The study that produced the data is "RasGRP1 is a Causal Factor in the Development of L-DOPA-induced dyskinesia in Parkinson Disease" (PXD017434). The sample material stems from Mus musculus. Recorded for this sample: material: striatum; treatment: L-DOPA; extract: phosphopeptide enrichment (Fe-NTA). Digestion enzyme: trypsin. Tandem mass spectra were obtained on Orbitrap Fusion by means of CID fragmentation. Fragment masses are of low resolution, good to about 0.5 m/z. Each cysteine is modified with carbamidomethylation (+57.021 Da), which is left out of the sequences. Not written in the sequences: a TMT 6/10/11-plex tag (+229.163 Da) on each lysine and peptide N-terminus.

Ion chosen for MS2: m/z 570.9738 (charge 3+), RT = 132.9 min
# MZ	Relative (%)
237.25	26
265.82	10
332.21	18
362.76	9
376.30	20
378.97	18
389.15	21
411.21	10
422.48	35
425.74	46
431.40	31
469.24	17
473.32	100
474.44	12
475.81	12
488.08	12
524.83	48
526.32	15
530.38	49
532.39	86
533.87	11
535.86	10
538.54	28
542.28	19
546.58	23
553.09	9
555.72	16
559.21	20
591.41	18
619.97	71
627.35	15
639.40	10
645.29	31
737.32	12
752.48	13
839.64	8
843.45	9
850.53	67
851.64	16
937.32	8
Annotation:
| m/z | ion |
|---|---|
| 376.30 | y1+ |
| 473.32 | y2+ |
| 237.25 | y2++ |
| 530.38 | y3+ |
| 265.82 | y3++ |
| 645.29 | y4+ |
| 431.40 | y6++ |
| 488.08 | y7++ |
| 737.32 | b5+ |
| 850.53 | b6+ |
| 425.74 | b6++ |
| 937.32 | b7+ |
| 469.24 | b7++ |
| 533.87 | b8++ |
| 591.41 | b9++ |
| 619.97 | b10++ |
| 627.35 | y4-H2O+ |
| 843.45 | y6-H2O+ |
| 639.40 | b5-H3PO4+ |
| 752.48 | b6-H3PO4+ |
| 839.64 | b7-H3PO4+ |
| 524.83 | b8-H2O++ |
| 542.28 | b9-H3PO4++ |
| 538.54 | precursor-H3PO4+++ |
| 474.44 | y2+ iso1 |
| 851.64 | b6+ iso1 |
Best candidate: GALS[Phospho]VISEDGPK
Estimated confidence: near certain, 99%
Competing matches: none close
Modified residues: phosphorylation on S4
Chemical formula: C66[13C]8H126N15[15N]2O26P
Error: -0.6 ppm
Matched intensity: 70%
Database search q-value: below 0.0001
Organism: Mus musculus
Observed mass: 1709.900 Da